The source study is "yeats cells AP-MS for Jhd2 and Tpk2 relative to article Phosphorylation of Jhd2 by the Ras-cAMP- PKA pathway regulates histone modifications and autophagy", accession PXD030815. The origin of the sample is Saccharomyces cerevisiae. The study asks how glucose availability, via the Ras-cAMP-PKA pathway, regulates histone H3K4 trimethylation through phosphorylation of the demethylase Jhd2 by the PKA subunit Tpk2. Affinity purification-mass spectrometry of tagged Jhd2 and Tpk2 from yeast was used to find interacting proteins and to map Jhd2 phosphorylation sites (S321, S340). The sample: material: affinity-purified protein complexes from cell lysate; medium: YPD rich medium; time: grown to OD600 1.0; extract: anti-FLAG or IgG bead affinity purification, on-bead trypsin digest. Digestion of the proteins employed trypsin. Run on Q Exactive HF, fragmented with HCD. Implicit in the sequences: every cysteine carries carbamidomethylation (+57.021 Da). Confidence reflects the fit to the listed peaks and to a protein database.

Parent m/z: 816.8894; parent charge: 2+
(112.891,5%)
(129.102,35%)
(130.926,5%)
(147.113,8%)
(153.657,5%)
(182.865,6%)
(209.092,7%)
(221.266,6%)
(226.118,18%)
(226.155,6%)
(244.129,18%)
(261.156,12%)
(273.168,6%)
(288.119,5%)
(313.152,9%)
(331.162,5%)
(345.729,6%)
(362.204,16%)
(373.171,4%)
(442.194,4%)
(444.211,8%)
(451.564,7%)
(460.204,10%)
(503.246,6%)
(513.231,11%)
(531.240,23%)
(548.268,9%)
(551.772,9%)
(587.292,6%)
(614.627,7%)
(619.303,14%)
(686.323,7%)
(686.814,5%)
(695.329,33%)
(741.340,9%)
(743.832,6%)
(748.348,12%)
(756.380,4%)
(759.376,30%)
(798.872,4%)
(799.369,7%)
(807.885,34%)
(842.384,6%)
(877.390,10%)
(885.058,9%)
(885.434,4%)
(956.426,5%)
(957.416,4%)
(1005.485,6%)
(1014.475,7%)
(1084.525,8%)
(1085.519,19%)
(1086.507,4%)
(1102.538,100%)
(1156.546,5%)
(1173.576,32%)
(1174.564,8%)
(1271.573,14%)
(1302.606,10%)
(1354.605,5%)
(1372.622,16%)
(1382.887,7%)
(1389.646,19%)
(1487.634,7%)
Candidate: DKSEAPKEEAGETNK
Reliability: 0.99
Molecular formula: C66H109N19O29; Theoretical neutral mass: 1631.7639 Da; Intensity explained: 81%; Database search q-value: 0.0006; Species: Saccharomyces cerevisiae
Explained peaks:
(112.891,5%) (?)
(129.102,35%) (y_1-H2O)
(130.926,5%) (?)
(147.113,8%) (y_1)
(153.657,5%) (?)
(182.865,6%) (?)
(209.092,7%) (?)
(221.266,6%) (?)
(226.118,18%) (b_2-H2O)
(226.155,6%) (internal PK)
(244.129,18%) (b_2)
(261.156,12%) (y_2)
(273.168,6%) (?)
(288.119,5%) (internal SEA)
(313.152,9%) (b_3-H2O)
(331.162,5%) (b_3)
(345.729,6%) (?)
(362.204,16%) (y_3)
(373.171,4%) (?)
(442.194,4%) (b_4-H2O)
(444.211,8%) (?)
(451.564,7%) (?)
(460.204,10%) (b_4)
(503.246,6%) (y_9²⁺)
(513.231,11%) (b_5-H2O)
(531.240,23%) (b_5)
(548.268,9%) (y_5)
(551.772,9%) (y_10²⁺)
(587.292,6%) (y_11²⁺)
(614.627,7%) (?)
(619.303,14%) (y_6)
(686.323,7%) (y_13-H2O²⁺)
(686.814,5%) (b_13²⁺)
(695.329,33%) (y_13²⁺)
(741.340,9%) (?)
(743.832,6%) (b_14²⁺)
(748.348,12%) (y_7)
(756.380,4%) (?)
(759.376,30%) (y_14²⁺)
(798.872,4%) (?)
(799.369,7%) (?)
(807.885,34%) (p-H2O²⁺)
(842.384,6%) (?)
(877.390,10%) (y_8)
(885.058,9%) (?)
(885.434,4%) (b_8)
(956.426,5%) (?)
(957.416,4%) (?)
(1005.485,6%) (y_9)
(1014.475,7%) (b_9)
(1084.525,8%) (y_10-H2O)
(1085.519,19%) (b_10)
(1086.507,4%) (?)
(1102.538,100%) (y_10)
(1156.546,5%) (y_11-NH3)
(1173.576,32%) (y_11)
(1174.564,8%) (?)
(1271.573,14%) (b_12)
(1302.606,10%) (y_12)
(1354.605,5%) (b_13-H2O)
(1372.622,16%) (b_13)
(1382.887,7%) (?)
(1389.646,19%) (y_13)
(1487.634,7%) (?)